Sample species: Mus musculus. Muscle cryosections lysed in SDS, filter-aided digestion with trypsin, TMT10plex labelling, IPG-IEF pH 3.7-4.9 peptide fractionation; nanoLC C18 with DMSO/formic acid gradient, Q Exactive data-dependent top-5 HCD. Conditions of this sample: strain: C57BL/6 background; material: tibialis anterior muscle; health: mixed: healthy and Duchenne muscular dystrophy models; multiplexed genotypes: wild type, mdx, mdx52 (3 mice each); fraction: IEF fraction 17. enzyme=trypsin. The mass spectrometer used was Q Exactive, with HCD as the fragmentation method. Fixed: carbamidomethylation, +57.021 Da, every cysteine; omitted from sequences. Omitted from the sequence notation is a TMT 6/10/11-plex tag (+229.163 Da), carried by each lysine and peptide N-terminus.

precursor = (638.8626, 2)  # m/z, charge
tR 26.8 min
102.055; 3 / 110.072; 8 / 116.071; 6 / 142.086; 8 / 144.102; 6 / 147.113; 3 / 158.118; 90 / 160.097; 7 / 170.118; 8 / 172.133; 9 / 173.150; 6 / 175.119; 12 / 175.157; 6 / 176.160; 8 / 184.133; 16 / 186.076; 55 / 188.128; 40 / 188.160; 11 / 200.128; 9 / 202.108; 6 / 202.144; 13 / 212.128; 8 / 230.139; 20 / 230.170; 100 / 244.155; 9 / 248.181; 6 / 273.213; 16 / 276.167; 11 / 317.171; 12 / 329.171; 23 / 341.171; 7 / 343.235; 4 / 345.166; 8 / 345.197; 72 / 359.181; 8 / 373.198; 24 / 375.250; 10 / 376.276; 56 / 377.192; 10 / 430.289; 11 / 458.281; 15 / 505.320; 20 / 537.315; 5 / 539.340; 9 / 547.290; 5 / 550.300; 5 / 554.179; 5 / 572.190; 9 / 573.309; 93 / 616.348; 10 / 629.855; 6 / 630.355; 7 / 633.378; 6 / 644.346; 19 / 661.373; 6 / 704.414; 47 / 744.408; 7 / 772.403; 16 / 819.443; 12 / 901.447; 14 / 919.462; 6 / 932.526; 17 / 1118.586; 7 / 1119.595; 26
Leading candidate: DLDAQEK 0.99
PTMs: only the fixed ones
Calculated monoisotopic mass: 1275.7076 Da
Explained intensity: 47%
Bond coverage: 6 of 6
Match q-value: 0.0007
Neutral mass: 1275.711 Da
Residues whose order the peaks leave open: none
Fragment ions: 376.28 is y1+; 505.32 is y2+; 633.38 is y3+; 704.41 is y4+; 819.44 is y5+; 932.53 is y6+; 345.20 is b1+; 458.28 is b2+; 573.31 is b3+; 644.35 is b4+; 772.40 is b5+; 901.45 is b6+; 616.35 is y3-NH3+; 430.29 is a2+; 744.41 is a5+; 629.86 is p-H2O++; 102.06 is Imm-E; 230.17 is intact tag; 630.36 is p-H2O++ isotope